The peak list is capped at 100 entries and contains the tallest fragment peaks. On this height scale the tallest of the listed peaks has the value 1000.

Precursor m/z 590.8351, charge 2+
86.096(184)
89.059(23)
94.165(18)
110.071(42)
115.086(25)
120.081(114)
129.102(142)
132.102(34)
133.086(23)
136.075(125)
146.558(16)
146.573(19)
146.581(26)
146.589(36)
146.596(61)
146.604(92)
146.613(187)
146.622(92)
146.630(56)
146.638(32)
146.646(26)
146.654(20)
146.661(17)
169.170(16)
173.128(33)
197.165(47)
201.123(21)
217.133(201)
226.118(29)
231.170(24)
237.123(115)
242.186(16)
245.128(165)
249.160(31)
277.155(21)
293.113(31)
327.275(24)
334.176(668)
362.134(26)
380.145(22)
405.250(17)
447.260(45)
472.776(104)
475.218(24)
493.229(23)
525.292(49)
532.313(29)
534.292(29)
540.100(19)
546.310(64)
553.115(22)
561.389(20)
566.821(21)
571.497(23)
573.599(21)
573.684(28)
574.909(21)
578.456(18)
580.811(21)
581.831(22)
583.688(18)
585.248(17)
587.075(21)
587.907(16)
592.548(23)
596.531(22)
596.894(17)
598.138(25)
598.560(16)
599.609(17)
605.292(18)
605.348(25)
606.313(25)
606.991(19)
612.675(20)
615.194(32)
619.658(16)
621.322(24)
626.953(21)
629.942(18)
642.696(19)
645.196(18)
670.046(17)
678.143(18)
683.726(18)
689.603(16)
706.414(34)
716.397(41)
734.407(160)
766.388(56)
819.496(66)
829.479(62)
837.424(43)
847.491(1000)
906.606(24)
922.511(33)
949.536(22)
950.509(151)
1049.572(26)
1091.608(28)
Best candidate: KLYESLLPFA, probability 0.99
Mods: none
Elemental formula: C58H89N11O15
Calculated mass: 1179.6540 Da
Error: +1.4 ppm
Bond coverage: 8 of 9
Observed mass: 1179.656 Da
Order not fixed by the main ion series: K1-L2
Annotation:
mz,ion
237.123,y2
334.176,y3
447.260,y4
242.186,b2
405.250,b3
534.292,b4
621.322,b5
734.407,b6
847.491,b7
472.776,b8(2+)
1091.608,b9
546.310,b9(2+)
716.397,b6-H2O
829.479,b7-H2O
706.414,a6
819.496,a7
581.831,p-H2O(2+)
173.128,int SL-CO
201.123,int SL
217.133,int PF-CO
245.128,int PF
249.160,int LY-CO
277.155,int LY
293.113,int YE
362.134,int YES-H2O
380.145,int YES
493.229,int LYES
86.096,imm L/I
120.081,imm F
136.075,imm Y

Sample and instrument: Species of origin: Homo sapiens. The sample: run type: fraction series; strain: SK-N-MC expressing HLA-A*02:01; material: cells; health: Ewing sarcoma; treatment: interferon gamma; dose: 100 IU/mL; time: 24 h; extract: HLA class I peptides (bb7.2 immunoprecipitation); fraction: 6. Undigested sample; no protease applied. The mass spectrometer used was Orbitrap Fusion, with HCD as the fragmentation method.